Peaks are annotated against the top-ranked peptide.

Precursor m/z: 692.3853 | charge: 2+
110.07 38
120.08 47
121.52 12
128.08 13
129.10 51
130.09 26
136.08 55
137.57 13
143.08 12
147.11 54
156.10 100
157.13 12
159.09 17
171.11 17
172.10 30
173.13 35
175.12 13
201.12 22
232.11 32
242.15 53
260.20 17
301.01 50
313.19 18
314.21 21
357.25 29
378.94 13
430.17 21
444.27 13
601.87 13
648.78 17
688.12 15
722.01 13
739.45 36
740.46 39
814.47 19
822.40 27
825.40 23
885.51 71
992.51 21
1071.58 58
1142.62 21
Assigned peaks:
- 129.10: y_1-H2O
- 130.09: y_1-NH3
- 143.08: b_2
- 147.11: y_1
- 159.09: imm(W)
- 242.15: b_3
- 260.20: y_2
- 313.19: b_4
- 357.25: y_3
- 814.47: y_6
- 885.51: y_7
- 1071.58: y_8
- 1142.62: y_9
Rank 1: AAVAWAEK[Lactyl]QPLK
Certainty: 90%
PTMs: lactylation on K8
Calculated monoisotopic mass: 1382.7558 Da
Share of listed intensity explained: 37%
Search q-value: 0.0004
Precursor neutral mass: 1382.756 Da

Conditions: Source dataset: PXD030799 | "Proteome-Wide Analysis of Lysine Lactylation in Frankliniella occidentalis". Material from Frankliniella sp. BIOUG14947-G11 was analysed. Experimental condition: material: whole insect; extract: anti-lactyllysine immunoaffinity enrichment. The protease used was trypsin. Spectra from Q Exactive HF, fragmentation method HCD.